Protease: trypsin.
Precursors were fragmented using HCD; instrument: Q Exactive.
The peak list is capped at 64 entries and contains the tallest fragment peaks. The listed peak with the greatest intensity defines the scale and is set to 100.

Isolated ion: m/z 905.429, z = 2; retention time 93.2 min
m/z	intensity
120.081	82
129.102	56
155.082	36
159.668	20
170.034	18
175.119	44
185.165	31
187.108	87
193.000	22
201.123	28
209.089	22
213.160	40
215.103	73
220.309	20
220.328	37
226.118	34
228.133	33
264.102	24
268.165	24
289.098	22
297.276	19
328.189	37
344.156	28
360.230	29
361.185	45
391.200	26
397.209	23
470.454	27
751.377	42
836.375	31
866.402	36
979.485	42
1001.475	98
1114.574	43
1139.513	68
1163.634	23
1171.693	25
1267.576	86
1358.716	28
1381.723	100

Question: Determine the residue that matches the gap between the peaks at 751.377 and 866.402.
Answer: Peak-to-peak difference 115.025; matches aspartate (D), residue mass 115.027.

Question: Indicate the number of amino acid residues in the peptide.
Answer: Peptide length = 17 residues.

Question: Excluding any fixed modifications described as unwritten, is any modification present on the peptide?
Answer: Yes; carbamidomethylation on C8.

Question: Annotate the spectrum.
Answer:
| m/z | ion |
|---|---|
| 175.119 | y1 |
| 361.185 | y3 |
| 751.377 | y7 |
| 866.402 | y8 |
| 979.485 | y9 |
| 1139.513 | y10 |
| 1267.576 | y12 |
| 215.103 | b2 |
| 328.189 | b3 |
| 344.156 | y3-NH3 |
| 397.209 | b4-H2O |
| 187.108 | a2 |
| 185.165 | internal VL-CO |
| 201.123 | internal LS |
| 213.160 | internal VL |
| 289.098 | internal GAC[Carbamidomethyl] |
| 391.200 | internal SFGV |
| 120.081 | Imm-F |

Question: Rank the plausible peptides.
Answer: DVLSQGAC[Carbamidomethyl]IDSFGVGER, probability 99%

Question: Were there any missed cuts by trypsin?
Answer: No missed sites.

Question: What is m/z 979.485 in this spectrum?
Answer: m/z 979.485 is labelled y9, which refers to the last 9 residues (IDSFGVGER), charge 1+.